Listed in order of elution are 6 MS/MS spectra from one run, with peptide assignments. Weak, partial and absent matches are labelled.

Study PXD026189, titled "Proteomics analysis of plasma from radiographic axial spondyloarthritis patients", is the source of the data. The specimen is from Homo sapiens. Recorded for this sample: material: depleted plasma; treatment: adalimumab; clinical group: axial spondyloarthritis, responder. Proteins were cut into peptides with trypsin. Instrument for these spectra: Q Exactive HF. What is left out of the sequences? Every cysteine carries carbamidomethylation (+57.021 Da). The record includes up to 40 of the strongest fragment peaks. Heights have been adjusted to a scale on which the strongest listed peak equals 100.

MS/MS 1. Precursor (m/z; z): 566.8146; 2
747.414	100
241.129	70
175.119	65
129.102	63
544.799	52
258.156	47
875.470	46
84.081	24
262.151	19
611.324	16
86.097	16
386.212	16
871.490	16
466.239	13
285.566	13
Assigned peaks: 175.119 [y1 +R], 262.151 [y2 +S], 747.414 [y6], 875.470 [y7 +Q], 258.156 [b2 +TR], 386.212 [b3 +Q], 611.324 [b5 +PQ], 871.490 [b7 +FI], 241.129 [b2-NH3], 466.239 [b4-NH3], 86.097 [immonium L/I]
Proposed peptides:
* TRQPQFISR [0.99]
PTMs: none
Theoretical neutral mass: 1131.6149 Da
Bonds covered: 5 of 8
Measured neutral mass: 1131.615 Da

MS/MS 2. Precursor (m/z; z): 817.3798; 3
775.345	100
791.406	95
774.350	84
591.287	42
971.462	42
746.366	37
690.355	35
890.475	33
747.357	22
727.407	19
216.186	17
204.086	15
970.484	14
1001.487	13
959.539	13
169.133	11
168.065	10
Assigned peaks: 591.287 [y5], 690.355 [y6 +V], 791.406 [y7 +T], 890.475 [y8 +V], 775.345 [b6], 971.462 [b8 +PV], 727.407 [y7-CH4SO]
Proposed peptides:
* RQ[Deamidated]ECSIPVCGQDQVTVAM[Oxidation]TPR isolated at M+1 [0.55]
* RQECSIPVCGQ[Deamidated]DQVTVAM[Oxidation]TPR isolated at M+1 [0.30]
Measured neutral mass: 2449.118 Da (M+1 peak)

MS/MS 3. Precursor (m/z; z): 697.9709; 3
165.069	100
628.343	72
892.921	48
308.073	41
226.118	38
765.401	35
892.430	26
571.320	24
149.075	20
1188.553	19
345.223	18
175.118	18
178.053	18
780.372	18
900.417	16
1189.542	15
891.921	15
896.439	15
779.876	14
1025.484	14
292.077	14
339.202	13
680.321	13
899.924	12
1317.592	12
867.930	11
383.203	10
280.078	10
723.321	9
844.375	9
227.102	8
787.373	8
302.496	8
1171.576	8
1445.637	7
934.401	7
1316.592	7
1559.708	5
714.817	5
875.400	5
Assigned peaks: 175.118 [y1 +R], 345.223 [y3 +GL], 571.320 [y5 +PE], 628.343 [y6 +G], 765.401 [y7 +H], 383.203 [y7^2], 896.439 [y8 +M], 1025.484 [y9 +E], 1188.553 [y10 +Y], 1317.592 [y11 +Q[Deamidated]], 1445.637 [y12 +Q], 723.321 [y12^2], 779.876 [y13^2 +L], 844.375 [y14^2 +Q[Deamidated]], 892.921 [y15^2 +P], 308.073 [b2 +M[Oxidation]C], 714.817 [y12-NH3^2], 280.078 [a2], 227.102 [internal PQ[Deamidated]], 780.372 [y13^2 M+1]
Proposed peptides:
* M[Oxidation]CPQ[Deamidated]LQQ[Deamidated]YEMHGPEGLR [0.55]
* M[Oxidation]CPQ[Deamidated]LQ[Deamidated]QYEMHGPEGLR [0.20]
* M[Oxidation]CPQLQQ[Deamidated]YEMHGPEGLR isolated at M+1 [0.10]
* M[Oxidation]CPQLQ[Deamidated]Q[Deamidated]YEMHGPEGLR [0.05]
Measured neutral mass: 2090.891 Da

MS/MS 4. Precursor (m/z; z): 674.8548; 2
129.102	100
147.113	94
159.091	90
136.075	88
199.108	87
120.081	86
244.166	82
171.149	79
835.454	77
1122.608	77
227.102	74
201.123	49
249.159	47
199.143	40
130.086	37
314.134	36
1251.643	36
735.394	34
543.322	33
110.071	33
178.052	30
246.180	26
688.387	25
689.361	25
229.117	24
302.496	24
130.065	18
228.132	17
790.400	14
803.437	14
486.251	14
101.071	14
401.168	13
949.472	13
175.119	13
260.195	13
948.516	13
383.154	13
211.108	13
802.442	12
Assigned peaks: 147.113 [y1 +K], 260.195 [y2 +I], 688.387 [y6], 835.454 [y7 +F], 1122.608 [y10 +SSI], 1251.643 [y11 +E], 227.102 [b2 +PE], 314.134 [b3 +S], 401.168 [b4 +S], 129.102 [y1-H2O], 130.086 [y1-NH3], 383.154 [b4-H2O], 199.108 [a2], 201.123 [internal SI], 120.081 [immonium F]
Proposed peptides:
* PESSIFIEDAIK [0.99]
PTMs: none
Theoretical neutral mass: 1347.6922 Da
Bonds covered: 8 of 11
Measured neutral mass: 1347.695 Da

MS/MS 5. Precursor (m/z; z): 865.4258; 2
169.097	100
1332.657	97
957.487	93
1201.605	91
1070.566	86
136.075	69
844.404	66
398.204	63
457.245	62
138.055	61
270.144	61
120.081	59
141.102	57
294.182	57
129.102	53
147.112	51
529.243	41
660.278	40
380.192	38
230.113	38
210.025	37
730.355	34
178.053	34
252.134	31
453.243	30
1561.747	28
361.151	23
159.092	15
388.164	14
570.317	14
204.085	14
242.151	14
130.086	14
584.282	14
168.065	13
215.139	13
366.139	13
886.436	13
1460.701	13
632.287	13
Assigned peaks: 147.112 [y1 +K], 294.182 [y2 +F], 457.245 [y3 +Y], 570.317 [y4 +I], 730.355 [y5 +C], 844.404 [y6 +N], 957.487 [y7 +L], 1070.566 [y8 +I], 1201.605 [y9 +M], 1332.657 [y10 +M], 1460.701 [y11 +Q], 1561.747 [y12 +T], 169.097 [b2 +PA], 270.144 [b3 +T], 398.204 [b4 +Q], 529.243 [b5 +M], 660.278 [b6 +M], 886.436 [b8 +IL], 129.102 [y1-H2O], 130.086 [y1-NH3], 252.134 [b3-H2O], 380.192 [b4-H2O], 141.102 [a2], 242.151 [a3], 632.287 [a6], 230.113 [internal TQ], 361.151 [internal TQM], 388.164 [internal LNC], 120.081 [immonium F], 136.075 [immonium Y]
Proposed peptides:
* PATQMMILNCIYFK [0.99]
PTMs: only the fixed ones
Theoretical neutral mass: 1728.8401 Da
Bonds covered: 12 of 13
Measured neutral mass: 1728.837 Da

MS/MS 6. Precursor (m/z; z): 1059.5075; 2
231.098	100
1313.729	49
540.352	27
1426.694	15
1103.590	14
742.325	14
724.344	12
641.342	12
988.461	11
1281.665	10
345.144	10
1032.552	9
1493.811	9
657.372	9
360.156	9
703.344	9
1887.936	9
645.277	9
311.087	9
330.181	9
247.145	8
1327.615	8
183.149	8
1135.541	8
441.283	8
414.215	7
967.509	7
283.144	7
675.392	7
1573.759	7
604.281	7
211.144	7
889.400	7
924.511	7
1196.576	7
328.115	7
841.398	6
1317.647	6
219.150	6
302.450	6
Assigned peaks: 231.098 [y2 +PD], 345.144 [y3 +N], 724.344 [b6], 1196.576 [b10], 1327.615 [b11 +M], 1426.694 [b12 +V], 1573.759 [b13 +F], 1887.936 [b16 +VTN], 328.115 [y3-NH3], 283.144 [a2], 360.156 [internal PFD], 414.215 [internal KPGM], 604.281 [internal PFDLM], 703.344 [internal PFDLMV]
Proposed peptides:
* YFKPGMPFDLMVFVTNPD [0.90]
PTMs: none
Theoretical neutral mass: 2117.0002 Da
Bonds covered: 7 of 17
Measured neutral mass: 2117.000 Da